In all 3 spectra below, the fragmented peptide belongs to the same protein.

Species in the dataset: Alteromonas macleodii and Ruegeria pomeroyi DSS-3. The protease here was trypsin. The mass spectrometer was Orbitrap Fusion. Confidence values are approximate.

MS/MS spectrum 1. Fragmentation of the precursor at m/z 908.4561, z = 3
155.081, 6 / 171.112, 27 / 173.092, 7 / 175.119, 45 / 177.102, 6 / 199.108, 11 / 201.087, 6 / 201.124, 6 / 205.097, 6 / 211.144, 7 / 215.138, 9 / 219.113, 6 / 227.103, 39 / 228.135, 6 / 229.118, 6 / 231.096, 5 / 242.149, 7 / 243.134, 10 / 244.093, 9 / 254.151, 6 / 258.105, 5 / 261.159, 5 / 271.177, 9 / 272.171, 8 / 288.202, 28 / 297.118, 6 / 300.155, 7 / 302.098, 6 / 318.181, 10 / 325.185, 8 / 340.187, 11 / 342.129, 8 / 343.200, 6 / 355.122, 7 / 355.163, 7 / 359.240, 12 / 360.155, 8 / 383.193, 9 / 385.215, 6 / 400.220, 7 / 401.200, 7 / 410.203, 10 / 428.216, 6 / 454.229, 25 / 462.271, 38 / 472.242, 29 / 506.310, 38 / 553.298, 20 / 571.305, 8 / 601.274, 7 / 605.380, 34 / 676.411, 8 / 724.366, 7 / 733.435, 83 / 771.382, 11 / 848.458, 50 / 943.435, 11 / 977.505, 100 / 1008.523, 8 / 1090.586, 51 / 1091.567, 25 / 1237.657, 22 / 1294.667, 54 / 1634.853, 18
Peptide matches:
  AVATEVAEGDFPEIGFLEDGAVFALR (prob. 99%)
Matched peaks:
155.081,int. AT-H2O
171.112,b2
173.092,int. AT
175.119,y1
177.102,int. GF-CO
199.108,int. PE-CO
201.087,int. AE
201.124,int. EV-CO
205.097,int. GF
215.138,int. EI-CO
219.113,int. FA
227.103,int. PE
228.135,int. GAV
229.118,int. EV
231.096,int. TE
242.149,b3
243.134,int. EI
244.093,int. DGA
261.159,int. FL
271.177,y2-NH3
288.202,y2
300.155,int. EVA
302.098,int. EGD
318.181,int. IGF
325.185,b4-H2O
340.187,int. PEI
343.200,b4
359.240,y3
360.155,int. DFP
401.200,int. VATE
454.229,b5-H2O
472.242,b5
506.310,y4
553.298,b6-H2O
571.305,b6
605.380,y5
676.411,y6
733.435,y7
771.382,b8
848.458,y8
943.435,b10
977.505,y9
1090.586,y10
1237.657,y11
1294.667,y12

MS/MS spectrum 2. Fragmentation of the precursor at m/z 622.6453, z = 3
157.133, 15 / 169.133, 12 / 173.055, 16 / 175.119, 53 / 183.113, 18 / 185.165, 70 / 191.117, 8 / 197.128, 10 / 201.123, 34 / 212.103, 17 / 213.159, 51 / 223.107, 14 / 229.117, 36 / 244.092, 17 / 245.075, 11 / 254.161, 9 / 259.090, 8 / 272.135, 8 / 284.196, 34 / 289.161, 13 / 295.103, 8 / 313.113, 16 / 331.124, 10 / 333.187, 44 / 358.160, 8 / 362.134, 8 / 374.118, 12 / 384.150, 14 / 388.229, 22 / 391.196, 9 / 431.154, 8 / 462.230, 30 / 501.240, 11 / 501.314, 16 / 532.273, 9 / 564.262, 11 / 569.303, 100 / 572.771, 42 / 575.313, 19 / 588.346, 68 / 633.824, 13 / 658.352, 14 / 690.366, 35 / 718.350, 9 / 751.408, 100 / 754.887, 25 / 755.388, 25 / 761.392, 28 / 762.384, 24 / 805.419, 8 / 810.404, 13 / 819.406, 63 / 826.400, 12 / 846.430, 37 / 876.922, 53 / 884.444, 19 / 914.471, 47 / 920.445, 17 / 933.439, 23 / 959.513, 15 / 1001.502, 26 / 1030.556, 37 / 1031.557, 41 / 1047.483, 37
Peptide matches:
  LDEELEPRPEPLDSAR (prob. 99%)
Matched peaks:
175.119,y1
201.123,a2
229.117,b2
333.187,y3
358.160,b3
374.118,int. DEE
569.303,y10(2+)
633.824,y11(2+)
658.352,y6
690.366,y12(2+)
754.887,y13(2+)
755.388,y13(2+) M+1
810.404,y14-H2O(2+)
819.406,y14(2+)
876.922,y15(2+)
884.444,y8
Probably mixed in: IVAISNLQEAGK (2+), giving b2 213.159, b3 284.196, y5 532.273, y8 846.430, y9 959.513, y10 1030.556

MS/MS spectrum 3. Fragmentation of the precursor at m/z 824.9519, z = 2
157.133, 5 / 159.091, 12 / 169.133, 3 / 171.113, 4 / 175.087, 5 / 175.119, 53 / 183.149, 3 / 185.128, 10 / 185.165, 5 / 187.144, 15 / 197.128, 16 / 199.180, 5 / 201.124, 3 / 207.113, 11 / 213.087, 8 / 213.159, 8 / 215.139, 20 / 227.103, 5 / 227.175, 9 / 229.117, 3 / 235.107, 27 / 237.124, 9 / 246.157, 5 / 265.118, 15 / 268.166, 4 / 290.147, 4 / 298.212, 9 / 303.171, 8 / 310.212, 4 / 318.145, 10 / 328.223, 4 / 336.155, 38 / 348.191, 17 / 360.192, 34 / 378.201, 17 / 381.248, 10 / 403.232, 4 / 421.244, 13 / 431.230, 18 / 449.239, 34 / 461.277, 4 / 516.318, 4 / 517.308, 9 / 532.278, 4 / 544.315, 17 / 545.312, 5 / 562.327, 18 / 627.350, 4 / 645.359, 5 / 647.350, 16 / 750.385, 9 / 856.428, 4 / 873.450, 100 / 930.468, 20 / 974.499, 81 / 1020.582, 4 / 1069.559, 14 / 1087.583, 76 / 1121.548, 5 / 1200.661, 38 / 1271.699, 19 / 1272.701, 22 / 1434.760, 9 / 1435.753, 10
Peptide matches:
  LTYALLTPEMLLDR (prob. 99%)
Matched peaks:
157.133,int. AL-CO
175.119,y1
185.128,int. AL
187.144,a2
197.128,b2-H2O
199.180,int. LL-CO
201.124,int. LD-CO
207.113,int. YA-CO
215.139,b2
227.103,int. PE
227.175,int. LL
229.117,int. LD
235.107,int. YA
237.124,int. TY-CO
265.118,int. TY
290.147,y2
298.212,int. ALL
310.212,int. LLT-H2O
318.145,int. TYA-H2O
328.223,int. LLT
336.155,int. TYA
348.191,int. YAL
360.192,b3-H2O
378.201,b3
403.232,y3
421.244,a4
431.230,b4-H2O
449.239,b4
461.277,int. YALL
516.318,y4
544.315,b5-H2O
562.327,b5
627.350,y11-H2O(2+)
647.350,y5
856.428,y7-NH3
873.450,y7
974.499,y8
1069.559,y9-H2O
1087.583,y9
1200.661,y10
1271.699,y11
1272.701,y11 M+1
1434.760,y12
1435.753,y12 M+1

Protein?
PpiC domain-containing protein (SPO2145, Q5LRI3, Ruegeria pomeroyi).

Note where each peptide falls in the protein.
LTYALLTPEMLLDR (229-242), AVATEVAEGDFPEIGFLEDGAVFALR (428-453), LDEELEPRPEPLDSAR (454-469).

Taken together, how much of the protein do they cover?
The peptides cover 56 of the 614 residues, i.e. 9%.